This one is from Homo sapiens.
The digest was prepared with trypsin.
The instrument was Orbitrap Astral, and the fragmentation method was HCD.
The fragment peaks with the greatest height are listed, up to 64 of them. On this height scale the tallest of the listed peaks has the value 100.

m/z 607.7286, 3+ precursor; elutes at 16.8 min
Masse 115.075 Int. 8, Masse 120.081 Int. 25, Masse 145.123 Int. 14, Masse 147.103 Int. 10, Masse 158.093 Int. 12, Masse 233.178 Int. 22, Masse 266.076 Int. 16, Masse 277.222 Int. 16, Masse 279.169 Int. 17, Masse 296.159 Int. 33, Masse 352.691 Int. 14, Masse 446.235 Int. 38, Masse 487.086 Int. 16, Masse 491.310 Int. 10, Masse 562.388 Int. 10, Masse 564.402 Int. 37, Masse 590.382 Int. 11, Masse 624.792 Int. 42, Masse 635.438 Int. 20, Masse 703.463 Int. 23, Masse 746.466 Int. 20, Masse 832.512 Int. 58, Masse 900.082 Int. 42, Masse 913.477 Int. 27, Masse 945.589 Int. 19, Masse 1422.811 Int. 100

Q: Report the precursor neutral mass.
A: The calculation (m/z − 1.00728) × 3 returns 1820.164 Da.

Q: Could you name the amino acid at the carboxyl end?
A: It is lysine (K).

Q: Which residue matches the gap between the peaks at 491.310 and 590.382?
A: The peaks are 99.072 apart, matching valine (V) with residue mass 99.068.

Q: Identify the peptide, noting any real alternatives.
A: [TMTpro]-SVVLELLQALK[TMTpro]
Estimated probability: 0.99

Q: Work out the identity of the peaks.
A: y2 (564.402), y3 (635.438), b2 (491.310), b3 (590.382), b4 (703.463), b5 (832.512), b6 (945.589), y4-NH3 (746.466), a3 (562.388)